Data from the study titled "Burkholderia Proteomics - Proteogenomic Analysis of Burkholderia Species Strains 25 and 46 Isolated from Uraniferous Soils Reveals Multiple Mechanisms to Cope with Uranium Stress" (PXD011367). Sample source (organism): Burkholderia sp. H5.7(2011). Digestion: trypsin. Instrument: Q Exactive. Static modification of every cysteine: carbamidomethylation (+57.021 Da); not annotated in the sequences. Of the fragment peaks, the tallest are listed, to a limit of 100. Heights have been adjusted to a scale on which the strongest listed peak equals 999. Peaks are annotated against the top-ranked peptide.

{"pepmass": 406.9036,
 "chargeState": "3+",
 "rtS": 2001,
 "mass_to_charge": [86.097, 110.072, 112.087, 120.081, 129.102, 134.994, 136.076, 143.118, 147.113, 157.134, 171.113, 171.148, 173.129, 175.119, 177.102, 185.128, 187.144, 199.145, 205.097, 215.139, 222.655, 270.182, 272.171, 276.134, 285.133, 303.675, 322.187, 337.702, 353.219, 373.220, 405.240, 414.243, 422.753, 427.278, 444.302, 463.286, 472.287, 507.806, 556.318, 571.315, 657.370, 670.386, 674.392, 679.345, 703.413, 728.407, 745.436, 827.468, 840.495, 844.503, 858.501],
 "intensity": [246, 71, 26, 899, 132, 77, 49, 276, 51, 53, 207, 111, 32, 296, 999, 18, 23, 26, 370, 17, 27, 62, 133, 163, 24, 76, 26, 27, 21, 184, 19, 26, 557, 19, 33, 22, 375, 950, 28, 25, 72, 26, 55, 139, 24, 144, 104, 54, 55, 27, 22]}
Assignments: 175.119 y1 +R; 444.302 y3 +IR; 222.655 y3²⁺; 674.392 y5 +TE; 337.702 y5²⁺; 745.436 y6 +A; 373.220 y6²⁺; 844.503 y7 +V; 422.753 y7²⁺; 472.287 y8²⁺ +V; 507.806 y9²⁺ +A; 205.097 b2 +GF; 276.134 b3 +A; 427.278 y3-NH3; 556.318 y4-NH3; 657.370 y5-NH3; 728.407 y6-NH3; 827.468 y7-NH3; 414.243 y7-NH3²⁺; 463.286 y8-H2O²⁺; 177.102 a2; 143.118 int. AV-CO; 171.113 int. AV; 171.148 int. VV-CO; 199.145 int. VV; 270.182 int. AVV; 86.097 imm(L/I); 112.087 imm(R-NH3); 120.081 imm(F)
Putative peptide: GFAVVATEIRR
Estimated probability: 99%
PTMs: none; Mass error: +0.7 ppm; Explained intensity: 85%; Bond coverage: 7 of 10; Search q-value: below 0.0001; Stretches of unproven order: G1-F2, T7-E8, I9-R10